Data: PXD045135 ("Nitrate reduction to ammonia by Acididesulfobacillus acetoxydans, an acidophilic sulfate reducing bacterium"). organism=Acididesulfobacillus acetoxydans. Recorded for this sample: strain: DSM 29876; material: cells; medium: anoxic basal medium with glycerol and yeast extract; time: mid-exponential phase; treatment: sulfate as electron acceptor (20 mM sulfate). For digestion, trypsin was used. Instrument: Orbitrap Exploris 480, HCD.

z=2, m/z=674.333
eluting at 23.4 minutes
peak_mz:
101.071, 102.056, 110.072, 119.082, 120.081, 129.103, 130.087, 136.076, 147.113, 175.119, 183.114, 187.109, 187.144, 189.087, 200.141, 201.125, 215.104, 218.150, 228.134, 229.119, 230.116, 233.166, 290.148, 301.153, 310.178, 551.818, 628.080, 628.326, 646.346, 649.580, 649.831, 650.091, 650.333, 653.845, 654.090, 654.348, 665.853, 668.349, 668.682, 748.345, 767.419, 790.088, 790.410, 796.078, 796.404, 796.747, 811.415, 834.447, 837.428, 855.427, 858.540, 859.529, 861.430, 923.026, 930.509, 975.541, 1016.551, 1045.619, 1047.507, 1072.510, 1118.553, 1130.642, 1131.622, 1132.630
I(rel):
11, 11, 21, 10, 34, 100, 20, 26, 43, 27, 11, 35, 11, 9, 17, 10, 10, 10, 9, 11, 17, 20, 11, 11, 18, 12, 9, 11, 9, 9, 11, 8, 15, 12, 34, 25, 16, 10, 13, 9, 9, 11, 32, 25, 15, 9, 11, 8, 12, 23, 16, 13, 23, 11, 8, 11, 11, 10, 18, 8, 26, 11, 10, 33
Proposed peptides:
1. TQAWLNEAQMR - high
Source protein: Stage II sporulation protein D (DEACI_0349, A0A8S0WDZ9)
Protein positions: 106-116
Neutral mass: 1346.651 Da
Peak labels:
Q immonium 101.071
E immonium 102.056
y_1+ 175.119
b_2+ 230.116
b_3+ 301.153
y_6+ 748.345
y_7+ 861.430
y_8+ 1047.507
y_9+ 1118.553